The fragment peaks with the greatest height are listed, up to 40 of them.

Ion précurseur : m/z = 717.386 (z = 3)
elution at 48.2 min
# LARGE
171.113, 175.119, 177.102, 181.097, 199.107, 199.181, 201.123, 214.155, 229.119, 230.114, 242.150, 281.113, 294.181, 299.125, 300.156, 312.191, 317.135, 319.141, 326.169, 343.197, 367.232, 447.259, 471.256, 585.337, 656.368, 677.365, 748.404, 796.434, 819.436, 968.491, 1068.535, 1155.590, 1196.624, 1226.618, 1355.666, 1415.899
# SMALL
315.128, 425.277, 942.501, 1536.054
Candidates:
1. PTILVSALEASSNAHLEELR, probability 0.90
Mods: none; Formula: C93H156N26O32; Matched intensity: 41%; Backbone bonds with an ion: 9 of 19; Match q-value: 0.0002; Source protein: Lipid-A-disaccharide synthase (lpxB, O25537); Protein positions: 2-21; Observed mass: 2149.136 Da; Order taken from the database: P1-T2, V5-L8, S12-A14, H15-L19
Matched peaks:
| m/z | ion |
|---|---|
| 199.107 | b2 |
| 181.097 | b2-H2O |
| 312.191 | b3 |
| 175.119 | y1 |
| 294.181 | b3-H2O |
| 171.113 | a2 |
| 1155.590 | y10 |
| 1226.618 | y11 |
| 1068.535 | y9 |
| 1355.666 | y12 |
| 796.434 | y6 |
| 425.277 | b4 |

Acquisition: Bacterial cell lysates digested with trypsin, with phosphopeptide analysis; LC-MS/MS on Q Exactive and TripleTOF 5600 instruments. Recorded for this sample: organism: Helicobacter pylori. The digest was prepared with trypsin.